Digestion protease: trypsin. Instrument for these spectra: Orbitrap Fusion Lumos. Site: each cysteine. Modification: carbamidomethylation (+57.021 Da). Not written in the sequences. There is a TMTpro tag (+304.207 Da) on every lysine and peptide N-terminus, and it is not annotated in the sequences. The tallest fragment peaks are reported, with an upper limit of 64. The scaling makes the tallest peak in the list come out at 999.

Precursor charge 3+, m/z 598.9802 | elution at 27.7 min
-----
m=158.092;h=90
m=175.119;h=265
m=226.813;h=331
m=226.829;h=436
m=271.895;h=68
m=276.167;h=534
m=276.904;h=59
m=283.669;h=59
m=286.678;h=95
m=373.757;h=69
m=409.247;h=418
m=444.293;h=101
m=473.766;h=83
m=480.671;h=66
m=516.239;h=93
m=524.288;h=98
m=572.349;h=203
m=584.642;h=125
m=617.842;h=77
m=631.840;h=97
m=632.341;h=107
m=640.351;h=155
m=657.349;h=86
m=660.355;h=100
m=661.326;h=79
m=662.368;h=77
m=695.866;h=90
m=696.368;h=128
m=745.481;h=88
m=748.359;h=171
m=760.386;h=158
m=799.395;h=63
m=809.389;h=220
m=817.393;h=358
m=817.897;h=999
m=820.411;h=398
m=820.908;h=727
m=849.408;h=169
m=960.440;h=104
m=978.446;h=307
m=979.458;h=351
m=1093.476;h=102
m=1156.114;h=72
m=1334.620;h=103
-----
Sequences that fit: {"RQLDETSQQETR": "99%"}
PTMs: only the fixed ones
Formula: C66[13C]7H124N22[15N]2O28
Monoisotopic mass: 1793.9192 Da
Mass error: -0.3 ppm
Backbone bonds with an ion: 10 of 11
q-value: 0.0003
Observed mass: 1793.919 Da
Residues whose order the peaks leave open: Q2-L3
Interpreted peaks:
y1-NH3	158.092
y1	175.119
y2	276.167
b2-NH3++	286.678
b4++	409.247
b5++	473.766
y4-NH3	516.239
b6++	524.288
b2-NH3	572.349
b8++	631.840
b8++ iso1	632.341
y5	661.326
b9++	695.866
b9++ iso1	696.368
y6	748.359
b10++	760.386
y7	849.408
y8-H2O	960.440
y8	978.446
y8 iso1	979.458
y9	1093.476
y11	1334.620